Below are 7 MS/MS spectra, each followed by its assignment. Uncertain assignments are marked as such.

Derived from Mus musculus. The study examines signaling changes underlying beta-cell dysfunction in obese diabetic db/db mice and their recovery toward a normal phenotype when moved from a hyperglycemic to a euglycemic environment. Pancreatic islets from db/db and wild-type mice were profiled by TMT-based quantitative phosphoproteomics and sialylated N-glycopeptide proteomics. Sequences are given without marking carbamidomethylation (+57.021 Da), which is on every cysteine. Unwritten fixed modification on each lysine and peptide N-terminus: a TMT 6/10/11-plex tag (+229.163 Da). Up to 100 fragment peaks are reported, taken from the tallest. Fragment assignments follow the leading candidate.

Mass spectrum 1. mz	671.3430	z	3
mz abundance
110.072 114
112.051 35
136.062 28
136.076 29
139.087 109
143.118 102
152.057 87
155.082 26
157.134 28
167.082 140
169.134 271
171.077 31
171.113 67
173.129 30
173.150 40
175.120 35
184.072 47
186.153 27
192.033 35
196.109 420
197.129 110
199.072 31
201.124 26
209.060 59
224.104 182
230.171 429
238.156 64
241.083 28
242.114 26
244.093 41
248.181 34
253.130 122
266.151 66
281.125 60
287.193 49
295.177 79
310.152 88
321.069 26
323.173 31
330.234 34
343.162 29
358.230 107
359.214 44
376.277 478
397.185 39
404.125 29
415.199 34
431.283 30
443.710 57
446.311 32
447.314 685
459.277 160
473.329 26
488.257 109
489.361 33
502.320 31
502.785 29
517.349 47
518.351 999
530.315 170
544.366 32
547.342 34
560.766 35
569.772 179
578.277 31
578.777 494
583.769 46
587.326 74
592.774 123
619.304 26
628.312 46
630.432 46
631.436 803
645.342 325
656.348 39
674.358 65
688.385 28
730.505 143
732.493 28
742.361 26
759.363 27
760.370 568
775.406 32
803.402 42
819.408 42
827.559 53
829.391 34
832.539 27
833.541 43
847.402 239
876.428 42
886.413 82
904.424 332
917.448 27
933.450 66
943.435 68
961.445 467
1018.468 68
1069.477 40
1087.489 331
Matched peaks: 169.134 internal PV-CO | 197.129 internal PV | 230.171 tag ion | 287.193 b1 | 330.234 a2 | 358.230 b2 | 376.277 y1 | 431.283 a3 | 447.314 y2 | 459.277 b3 | 502.320 a4 | 518.351 y3 | 530.315 b4 | 631.436 y4 | 645.342 b5 | 730.505 y5 | 742.361 b6-H2O | 760.370 b6 | 819.408 a7 | 827.559 y6 | 829.391 b7-H2O | 847.402 b7 | 876.428 a8 | 886.413 b8-H2O | 904.424 b8 | 933.450 a9 | 943.435 b9-H2O | 961.445 b9 | 1018.468 b10 | 1087.489 b11-H3PO4
Interpretation: GATADDSGGGS(ph)PVLAAK
Confidence: confident
Precursor mass error: +2.1 ppm
Share of listed intensity explained: 62%
Measured neutral mass: 2011.007 Da

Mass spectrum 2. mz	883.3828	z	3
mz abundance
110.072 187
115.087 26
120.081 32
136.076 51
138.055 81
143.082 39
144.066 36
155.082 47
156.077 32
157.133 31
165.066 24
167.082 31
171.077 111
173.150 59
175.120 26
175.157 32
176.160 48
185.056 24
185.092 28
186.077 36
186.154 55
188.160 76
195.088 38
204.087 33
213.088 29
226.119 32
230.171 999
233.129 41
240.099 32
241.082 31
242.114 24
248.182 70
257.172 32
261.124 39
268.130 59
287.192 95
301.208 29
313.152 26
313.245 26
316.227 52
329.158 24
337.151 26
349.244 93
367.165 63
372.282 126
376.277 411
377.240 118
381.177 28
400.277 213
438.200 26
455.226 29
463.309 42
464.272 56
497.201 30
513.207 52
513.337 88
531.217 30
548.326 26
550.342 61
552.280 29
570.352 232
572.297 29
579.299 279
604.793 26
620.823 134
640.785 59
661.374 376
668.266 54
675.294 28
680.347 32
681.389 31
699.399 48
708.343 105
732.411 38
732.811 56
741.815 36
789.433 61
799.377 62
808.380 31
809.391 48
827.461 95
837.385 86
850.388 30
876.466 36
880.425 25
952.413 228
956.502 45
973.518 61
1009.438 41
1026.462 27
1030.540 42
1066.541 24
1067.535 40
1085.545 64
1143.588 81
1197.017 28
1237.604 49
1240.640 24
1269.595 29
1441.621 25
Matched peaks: 110.072 immonium H | 120.081 immonium F | 230.171 tag ion | 257.172 y2++ | 329.158 internal DGR | 349.244 a1 | 376.277 y1 | 377.240 b1 | 464.272 b2 | 513.337 y2 | 570.352 y3 | 579.299 b3 | 640.785 b9++ | 675.294 b10-H3PO4++ | 680.347 a4 | 681.389 y4-H2O | 699.399 y4 | 708.343 b4 | 732.811 b11-H3PO4++ | 799.377 y13-H3PO4++ | 809.391 a5 | 827.461 y6 | 837.385 b5 | 850.388 p-H3PO4+++ | 952.413 b6 | 956.502 y7 | 1009.438 b7 | 1067.535 y8-H2O | 1085.545 y8 | 1269.595 y10-H3PO4
Interpretation: FSDEEDGRDS(ph)DEEGAEGHK selected as M+1
Confidence: confident
Share of listed intensity explained: 51%
Measured neutral mass: 2647.127 Da (M+1 peak)

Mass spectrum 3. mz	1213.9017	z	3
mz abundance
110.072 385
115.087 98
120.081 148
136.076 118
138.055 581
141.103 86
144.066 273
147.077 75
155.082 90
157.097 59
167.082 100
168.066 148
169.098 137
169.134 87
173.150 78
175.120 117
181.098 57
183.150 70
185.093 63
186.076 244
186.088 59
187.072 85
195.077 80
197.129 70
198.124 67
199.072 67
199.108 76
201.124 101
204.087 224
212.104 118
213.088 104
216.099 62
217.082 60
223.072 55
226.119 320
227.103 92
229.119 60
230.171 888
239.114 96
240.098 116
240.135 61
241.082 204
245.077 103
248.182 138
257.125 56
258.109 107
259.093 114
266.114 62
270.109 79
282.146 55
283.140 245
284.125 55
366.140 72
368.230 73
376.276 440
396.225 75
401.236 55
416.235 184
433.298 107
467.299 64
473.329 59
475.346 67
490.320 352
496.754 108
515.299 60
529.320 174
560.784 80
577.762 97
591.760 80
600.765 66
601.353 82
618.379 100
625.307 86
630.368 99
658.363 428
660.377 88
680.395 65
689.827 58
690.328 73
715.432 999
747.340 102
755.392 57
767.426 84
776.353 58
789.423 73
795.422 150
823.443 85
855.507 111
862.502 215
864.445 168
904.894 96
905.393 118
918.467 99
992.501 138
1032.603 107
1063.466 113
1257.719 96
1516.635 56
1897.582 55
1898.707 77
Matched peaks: nothing assigned
Interpretation: no reliable match
Measured neutral mass: 3638.683 Da

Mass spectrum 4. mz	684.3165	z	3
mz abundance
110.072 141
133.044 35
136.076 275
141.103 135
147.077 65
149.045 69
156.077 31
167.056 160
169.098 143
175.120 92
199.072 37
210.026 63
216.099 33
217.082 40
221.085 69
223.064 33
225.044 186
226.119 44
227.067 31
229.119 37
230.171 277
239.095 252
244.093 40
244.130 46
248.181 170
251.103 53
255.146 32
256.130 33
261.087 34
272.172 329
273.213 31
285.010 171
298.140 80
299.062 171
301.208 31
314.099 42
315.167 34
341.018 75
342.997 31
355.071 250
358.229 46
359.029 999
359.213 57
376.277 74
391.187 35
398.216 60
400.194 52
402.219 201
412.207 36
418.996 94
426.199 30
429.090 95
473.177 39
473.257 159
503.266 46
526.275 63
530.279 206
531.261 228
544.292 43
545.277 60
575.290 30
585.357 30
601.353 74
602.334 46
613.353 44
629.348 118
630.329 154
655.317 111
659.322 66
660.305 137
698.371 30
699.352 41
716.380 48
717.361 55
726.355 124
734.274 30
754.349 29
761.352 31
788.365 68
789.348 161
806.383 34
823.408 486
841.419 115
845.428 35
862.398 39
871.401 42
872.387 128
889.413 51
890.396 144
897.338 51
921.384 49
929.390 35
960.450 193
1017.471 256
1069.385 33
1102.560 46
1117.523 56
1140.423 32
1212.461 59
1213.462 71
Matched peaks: 175.120 y1 | 230.171 tag ion | 255.146 y2-NH3 | 272.172 y2 | 298.140 internal PAE | 315.167 internal VSQ | 398.216 y4-H3PO4 | 402.219 b2 | 412.207 y8-H3PO4++ | 426.199 internal PAEQ | 503.266 a3 | 526.275 y5-H3PO4 | 531.261 b3 | 602.334 a4 | 630.329 b4 | 655.317 y6-H3PO4 | 699.352 b5-H2O | 717.361 b5 | 726.355 y7-H3PO4 | 823.408 y8-H3PO4 | 845.428 b6 | 921.384 y8 | 960.450 b7 | 1017.471 b8
Interpretation: GDQ(deam)VSQN(deam)GLPAEQGS(ph)PR
Confidence: possible
Close rivals: GDQVSQ(deam)N(deam)GLPAEQGS(ph)PR, possible
Too few site-determining ions to place the modification firmly.
Measured neutral mass: 2049.928 Da

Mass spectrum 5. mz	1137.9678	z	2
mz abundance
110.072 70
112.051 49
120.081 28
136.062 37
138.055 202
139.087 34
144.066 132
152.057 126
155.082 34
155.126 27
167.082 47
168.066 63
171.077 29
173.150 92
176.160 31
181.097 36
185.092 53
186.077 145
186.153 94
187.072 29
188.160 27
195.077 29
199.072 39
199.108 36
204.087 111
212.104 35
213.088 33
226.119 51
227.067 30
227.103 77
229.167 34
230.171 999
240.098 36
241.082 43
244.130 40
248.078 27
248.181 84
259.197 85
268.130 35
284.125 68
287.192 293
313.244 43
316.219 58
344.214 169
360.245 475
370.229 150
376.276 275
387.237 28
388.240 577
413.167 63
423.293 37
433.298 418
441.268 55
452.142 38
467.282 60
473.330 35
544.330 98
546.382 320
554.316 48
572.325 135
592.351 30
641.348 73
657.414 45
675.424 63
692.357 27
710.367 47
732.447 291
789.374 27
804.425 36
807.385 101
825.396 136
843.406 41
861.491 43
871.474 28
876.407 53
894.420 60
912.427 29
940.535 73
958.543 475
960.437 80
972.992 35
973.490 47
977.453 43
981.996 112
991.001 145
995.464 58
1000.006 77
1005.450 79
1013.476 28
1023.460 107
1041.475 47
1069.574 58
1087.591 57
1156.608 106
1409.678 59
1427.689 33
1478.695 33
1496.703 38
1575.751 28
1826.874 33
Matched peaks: 167.082 internal PS-H2O | 181.097 internal TP-H2O | 185.092 internal PS | 187.072 internal EG | 199.108 internal TP | 227.103 internal EP | 230.171 tag ion | 259.197 a1 | 284.125 internal PEG | 287.192 b1 | 360.245 a2 | 370.229 b2-H2O | 376.276 y1 | 388.240 b2 | 413.167 internal EPEG | 433.298 y2 | 467.282 b3-H2O | 544.330 a4 | 546.382 y3 | 554.316 b4-H2O | 572.325 b4 | 641.348 b5-H3PO4 | 657.414 y4-H2O | 675.424 y4 | 732.447 y5 | 861.491 y6 | 940.535 y7-H2O | 958.543 y7 | 1069.574 y8-H2O | 1087.591 y8 | 1156.608 y9-H3PO4
Interpretation: GTPSS(ph)S(ph)DS(ph)EPEGELGK
Confidence: probable
Precursor mass error: +2.7 ppm
Share of listed intensity explained: 58%
Measured neutral mass: 2273.921 Da

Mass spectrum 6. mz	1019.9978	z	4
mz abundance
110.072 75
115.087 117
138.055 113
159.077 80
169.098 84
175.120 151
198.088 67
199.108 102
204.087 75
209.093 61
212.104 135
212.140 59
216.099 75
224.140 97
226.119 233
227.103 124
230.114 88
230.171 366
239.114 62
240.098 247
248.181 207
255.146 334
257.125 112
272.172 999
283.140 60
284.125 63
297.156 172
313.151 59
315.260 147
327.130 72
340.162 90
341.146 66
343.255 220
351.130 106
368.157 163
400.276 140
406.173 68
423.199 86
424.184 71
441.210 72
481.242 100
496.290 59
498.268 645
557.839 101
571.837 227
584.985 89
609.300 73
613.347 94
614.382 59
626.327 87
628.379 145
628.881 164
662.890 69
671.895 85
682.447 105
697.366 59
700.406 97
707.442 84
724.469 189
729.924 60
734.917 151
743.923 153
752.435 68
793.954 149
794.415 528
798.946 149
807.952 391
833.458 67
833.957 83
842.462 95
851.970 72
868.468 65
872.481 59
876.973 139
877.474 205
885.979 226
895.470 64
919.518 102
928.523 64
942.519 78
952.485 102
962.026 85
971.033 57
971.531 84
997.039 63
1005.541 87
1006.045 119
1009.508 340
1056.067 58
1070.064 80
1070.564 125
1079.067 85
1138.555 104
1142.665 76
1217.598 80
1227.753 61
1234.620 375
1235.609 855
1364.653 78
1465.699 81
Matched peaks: nothing assigned
Interpretation: unassigned
Measured neutral mass: 4075.962 Da

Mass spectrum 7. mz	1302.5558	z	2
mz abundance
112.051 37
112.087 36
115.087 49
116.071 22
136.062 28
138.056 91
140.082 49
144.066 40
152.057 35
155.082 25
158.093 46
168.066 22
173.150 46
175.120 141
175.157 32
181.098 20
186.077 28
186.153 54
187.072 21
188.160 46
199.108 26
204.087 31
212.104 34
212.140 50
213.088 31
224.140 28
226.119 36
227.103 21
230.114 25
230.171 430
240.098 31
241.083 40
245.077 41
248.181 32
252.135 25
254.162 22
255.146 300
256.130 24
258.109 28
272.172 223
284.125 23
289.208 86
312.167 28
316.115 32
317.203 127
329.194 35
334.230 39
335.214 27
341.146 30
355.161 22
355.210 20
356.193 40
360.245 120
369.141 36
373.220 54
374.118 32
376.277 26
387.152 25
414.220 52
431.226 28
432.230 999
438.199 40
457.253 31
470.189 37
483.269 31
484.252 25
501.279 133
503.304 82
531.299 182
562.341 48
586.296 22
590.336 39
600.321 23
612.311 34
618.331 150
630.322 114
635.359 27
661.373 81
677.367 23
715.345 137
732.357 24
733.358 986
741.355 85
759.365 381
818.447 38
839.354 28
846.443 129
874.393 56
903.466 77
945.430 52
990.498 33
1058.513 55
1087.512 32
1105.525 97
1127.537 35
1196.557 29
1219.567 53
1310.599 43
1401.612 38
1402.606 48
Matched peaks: 112.087 immonium R-NH3 | 158.093 y1-NH3 | 175.120 y1 | 181.098 internal TP-H2O | 187.072 internal AD | 199.108 internal TP | 212.104 internal QT-H2O | 230.114 internal QT | 230.171 tag ion | 240.098 internal EQ-H2O | 245.077 internal DE | 254.162 y2-H2O | 255.146 y2-NH3 | 258.109 internal EQ | 272.172 y2 | 289.208 a1 | 316.115 internal ADE | 317.203 b1 | 355.210 y3-H2O | 356.193 y3-NH3 | 369.141 internal EEQ-H2O | 373.220 y3 | 374.118 internal DEE | 387.152 internal EEQ | 414.220 b2-H2O | 432.230 b2 | 483.269 y4-H2O | 484.252 y4-NH3 | 501.279 y4 | 503.304 a3 | 531.299 b3 | 590.336 a4 | 600.321 b4-H2O | 612.311 y5-H2O | 618.331 b4 | 630.322 y5 | 715.345 b5-H2O | 733.358 b5 | 741.355 y6-H2O | 759.365 y6 | 818.447 a6 | 846.443 b6 | 874.393 y7 | 903.466 b7 | 945.430 y8 | 990.498 b8 | 1058.513 y9 | 1087.512 b9-H2O | 1105.525 b9 | 1127.537 y10-H3PO4 | 1219.567 b10 | 1401.612 y12-H3PO4 | 1402.606 y12-H3PO4 iso1
Interpretation: SDVSDIGSDNCS(ph)LADEEQTPR
Confidence: confident
Precursor mass error: +2.8 ppm
Share of listed intensity explained: 78%
Measured neutral mass: 2603.097 Da